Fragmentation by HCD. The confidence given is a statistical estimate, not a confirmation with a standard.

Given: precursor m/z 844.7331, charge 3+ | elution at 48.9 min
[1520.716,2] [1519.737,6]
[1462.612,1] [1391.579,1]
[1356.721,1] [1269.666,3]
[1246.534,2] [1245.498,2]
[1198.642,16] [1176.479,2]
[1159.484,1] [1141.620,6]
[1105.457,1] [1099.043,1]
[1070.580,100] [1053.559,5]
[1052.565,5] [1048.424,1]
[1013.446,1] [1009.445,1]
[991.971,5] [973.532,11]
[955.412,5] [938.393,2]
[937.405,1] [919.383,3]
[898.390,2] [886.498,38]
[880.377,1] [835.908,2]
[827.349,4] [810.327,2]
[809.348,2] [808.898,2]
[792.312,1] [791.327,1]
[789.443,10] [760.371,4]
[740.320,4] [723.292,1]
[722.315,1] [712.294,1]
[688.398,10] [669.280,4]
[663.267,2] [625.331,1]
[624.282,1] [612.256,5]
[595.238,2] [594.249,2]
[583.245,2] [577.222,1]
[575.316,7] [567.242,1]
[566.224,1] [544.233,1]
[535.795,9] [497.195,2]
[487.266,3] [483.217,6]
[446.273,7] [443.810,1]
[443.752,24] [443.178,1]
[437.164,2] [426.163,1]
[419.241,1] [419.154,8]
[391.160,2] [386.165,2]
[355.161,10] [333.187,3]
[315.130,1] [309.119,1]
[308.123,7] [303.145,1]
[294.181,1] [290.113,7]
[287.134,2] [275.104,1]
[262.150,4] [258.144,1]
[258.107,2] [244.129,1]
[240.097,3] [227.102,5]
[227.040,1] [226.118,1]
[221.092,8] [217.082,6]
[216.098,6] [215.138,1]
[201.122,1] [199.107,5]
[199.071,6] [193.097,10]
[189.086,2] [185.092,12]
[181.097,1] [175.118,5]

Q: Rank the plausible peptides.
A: GYSEPEQQEGASAGAPSPTLELASR - almost certain, 99%

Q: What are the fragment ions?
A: 175.118: y1, 181.097: int(PT-H2O), 185.092: int(PS), 189.086: int(SE-CO), 193.097: a2, 199.071: int(SE-H2O), 199.107: int(PT), 215.138: int(TL), 216.098: int(GAS), 217.082: int(SE), 221.092: b2, 226.118: int(GAP), 227.102: int(EP), 240.097: int(EQ-H2O), 258.107: int(EQ), 262.150: y2, 287.134: int(GASA), 290.113: b3-H2O, 308.123: b3, 315.130: int(QEG), 333.187: y3, 355.161: int(PEQ), 386.165: int(EQQ), 419.154: b4-H2O, 437.164: b4, 443.178: int(SEPE), 443.752: y8++, 446.273: y4, 483.217: int(PEQQ), 487.266: y9++, 535.795: y10++, 575.316: y5, 663.267: b6, 669.280: int(PEQQEG), 688.398: y6, 789.443: y7, 791.327: b7, 886.498: y8, 919.383: b8, 973.532: y9, 1048.424: b9, 1052.565: y10-H2O, 1053.559: y10-NH3, 1070.580: y10, 1105.457: b10, 1141.620: y11, 1176.479: b11, 1198.642: y12, 1245.498: b12-H2O, 1269.666: y13, 1356.721: y14, 1391.579: b14, 1462.612: b15